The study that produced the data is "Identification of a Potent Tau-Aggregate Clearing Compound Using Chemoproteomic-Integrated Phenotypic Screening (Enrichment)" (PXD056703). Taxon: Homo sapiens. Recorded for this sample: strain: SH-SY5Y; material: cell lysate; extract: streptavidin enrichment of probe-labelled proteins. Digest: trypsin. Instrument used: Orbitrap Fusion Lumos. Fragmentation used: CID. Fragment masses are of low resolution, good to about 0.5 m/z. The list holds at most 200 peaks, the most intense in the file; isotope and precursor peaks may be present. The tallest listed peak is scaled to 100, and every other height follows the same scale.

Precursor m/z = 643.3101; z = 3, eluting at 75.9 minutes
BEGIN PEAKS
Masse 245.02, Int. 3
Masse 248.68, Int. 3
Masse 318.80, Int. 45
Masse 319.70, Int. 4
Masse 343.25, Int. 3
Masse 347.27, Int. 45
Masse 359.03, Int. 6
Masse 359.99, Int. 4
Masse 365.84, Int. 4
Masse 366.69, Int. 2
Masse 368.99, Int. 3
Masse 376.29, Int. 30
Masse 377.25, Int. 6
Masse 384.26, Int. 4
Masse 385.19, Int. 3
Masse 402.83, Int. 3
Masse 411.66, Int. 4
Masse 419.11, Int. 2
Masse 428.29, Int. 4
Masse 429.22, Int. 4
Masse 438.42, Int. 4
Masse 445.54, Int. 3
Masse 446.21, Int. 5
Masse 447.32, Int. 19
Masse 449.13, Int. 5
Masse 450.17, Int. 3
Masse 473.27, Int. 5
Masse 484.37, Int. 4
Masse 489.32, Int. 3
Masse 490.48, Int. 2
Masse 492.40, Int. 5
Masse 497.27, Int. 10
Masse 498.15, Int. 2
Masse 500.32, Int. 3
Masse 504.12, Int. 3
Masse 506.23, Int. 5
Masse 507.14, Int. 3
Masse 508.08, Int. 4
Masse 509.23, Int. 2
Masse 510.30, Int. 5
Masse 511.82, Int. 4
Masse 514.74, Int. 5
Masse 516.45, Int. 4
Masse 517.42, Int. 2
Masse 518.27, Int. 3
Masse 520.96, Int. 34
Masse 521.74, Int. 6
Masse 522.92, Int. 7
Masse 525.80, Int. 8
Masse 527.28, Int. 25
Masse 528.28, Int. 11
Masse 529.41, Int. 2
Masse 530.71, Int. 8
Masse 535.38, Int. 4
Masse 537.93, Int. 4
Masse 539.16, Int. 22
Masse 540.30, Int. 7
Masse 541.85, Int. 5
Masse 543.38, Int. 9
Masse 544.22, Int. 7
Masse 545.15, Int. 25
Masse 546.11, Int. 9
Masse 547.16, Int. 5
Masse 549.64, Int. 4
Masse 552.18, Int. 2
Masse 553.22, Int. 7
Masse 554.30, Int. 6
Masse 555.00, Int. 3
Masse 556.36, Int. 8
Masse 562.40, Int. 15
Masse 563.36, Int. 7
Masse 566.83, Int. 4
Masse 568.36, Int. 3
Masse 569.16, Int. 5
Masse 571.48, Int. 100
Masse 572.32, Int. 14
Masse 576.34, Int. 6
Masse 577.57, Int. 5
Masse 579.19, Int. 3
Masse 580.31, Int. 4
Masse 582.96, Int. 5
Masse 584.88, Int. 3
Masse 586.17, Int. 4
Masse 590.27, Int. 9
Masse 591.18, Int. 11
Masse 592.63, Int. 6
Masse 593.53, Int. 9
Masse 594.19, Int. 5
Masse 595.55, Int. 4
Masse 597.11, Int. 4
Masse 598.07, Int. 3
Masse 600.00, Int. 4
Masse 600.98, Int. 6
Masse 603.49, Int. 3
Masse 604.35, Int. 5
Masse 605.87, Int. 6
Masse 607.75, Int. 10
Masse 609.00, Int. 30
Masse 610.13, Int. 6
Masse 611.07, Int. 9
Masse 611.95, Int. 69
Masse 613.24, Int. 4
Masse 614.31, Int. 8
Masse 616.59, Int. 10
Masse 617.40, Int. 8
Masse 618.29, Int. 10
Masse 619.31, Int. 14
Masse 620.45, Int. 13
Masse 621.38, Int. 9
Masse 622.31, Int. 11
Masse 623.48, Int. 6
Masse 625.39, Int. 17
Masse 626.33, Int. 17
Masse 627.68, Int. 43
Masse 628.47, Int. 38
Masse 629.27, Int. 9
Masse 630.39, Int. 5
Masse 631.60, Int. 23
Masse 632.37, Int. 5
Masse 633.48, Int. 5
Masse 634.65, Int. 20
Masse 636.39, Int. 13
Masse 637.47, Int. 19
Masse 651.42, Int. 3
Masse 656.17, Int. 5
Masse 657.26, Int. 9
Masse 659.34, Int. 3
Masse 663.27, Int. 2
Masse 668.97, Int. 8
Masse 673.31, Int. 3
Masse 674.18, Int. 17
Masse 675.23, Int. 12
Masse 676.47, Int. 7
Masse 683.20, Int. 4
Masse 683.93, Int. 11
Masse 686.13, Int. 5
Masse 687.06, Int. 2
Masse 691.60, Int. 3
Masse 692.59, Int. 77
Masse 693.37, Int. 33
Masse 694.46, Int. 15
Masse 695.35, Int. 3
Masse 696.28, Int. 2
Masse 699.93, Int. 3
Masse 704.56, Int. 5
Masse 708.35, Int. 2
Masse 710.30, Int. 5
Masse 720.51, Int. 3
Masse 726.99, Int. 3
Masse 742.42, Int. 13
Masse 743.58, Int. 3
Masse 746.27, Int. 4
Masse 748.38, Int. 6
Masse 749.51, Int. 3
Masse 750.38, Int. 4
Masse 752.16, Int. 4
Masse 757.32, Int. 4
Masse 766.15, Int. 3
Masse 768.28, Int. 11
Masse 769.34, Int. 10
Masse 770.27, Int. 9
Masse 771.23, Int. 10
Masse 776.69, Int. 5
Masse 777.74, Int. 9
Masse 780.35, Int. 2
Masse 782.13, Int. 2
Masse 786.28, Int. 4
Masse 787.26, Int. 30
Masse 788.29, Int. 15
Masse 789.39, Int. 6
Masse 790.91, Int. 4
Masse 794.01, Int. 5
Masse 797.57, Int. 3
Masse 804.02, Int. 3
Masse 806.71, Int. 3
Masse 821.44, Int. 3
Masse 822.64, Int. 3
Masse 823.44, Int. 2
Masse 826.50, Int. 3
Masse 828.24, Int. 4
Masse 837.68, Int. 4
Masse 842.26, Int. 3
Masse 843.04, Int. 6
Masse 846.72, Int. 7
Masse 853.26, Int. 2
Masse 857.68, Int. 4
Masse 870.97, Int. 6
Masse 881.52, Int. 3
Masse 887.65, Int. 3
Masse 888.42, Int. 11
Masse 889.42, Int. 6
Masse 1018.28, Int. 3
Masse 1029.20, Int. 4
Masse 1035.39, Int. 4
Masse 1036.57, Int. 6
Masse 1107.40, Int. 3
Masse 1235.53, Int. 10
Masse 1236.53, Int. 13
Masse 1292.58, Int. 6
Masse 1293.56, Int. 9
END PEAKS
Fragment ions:
* 376.29 = y1
* 539.16 = y2
* 636.39 = y3
* 318.80 = y3++
* 693.37 = y4
* 347.27 = y4++
* 447.32 = y6++
* 520.96 = y7++
* 571.48 = y8++
* 627.68 = y9++
* 692.59 = y10++
* 245.02 = b2
* 359.03 = b3
* 545.15 = b5
* 674.18 = b6
* 787.26 = b7
* 888.42 = b8
* 1035.39 = b9
* 1235.53 = b11
* 562.40 = y8-H2O++
* 618.29 = b11++ or y3-H2O
* 377.25 = y1 M+1
* 540.30 = y2 M+1
* 546.11 = b5 M+1
* 694.46 = y4 M+1
* 788.29 = b7 M+1
* 889.42 = b8 M+1
Proposed peptides:
- DENSVELTM(+15.99)AEGPYK(+229.16): secure
Modified residues: oxidation on M9 and a TMT 6/10/11-plex tag on K15
Chemical formula: C79[13C]4H131N18[15N]O31S
Theoretical neutral mass: 1926.9084 Da
Bonds covered: 11 of 14
Protein match: Neutral alpha-glucosidase AB (GANAB, Q14697)
Protein positions: 134-148
Organism: Homo sapiens
Residues the ladder does not order: D1-E2, S4-V5, A10-E11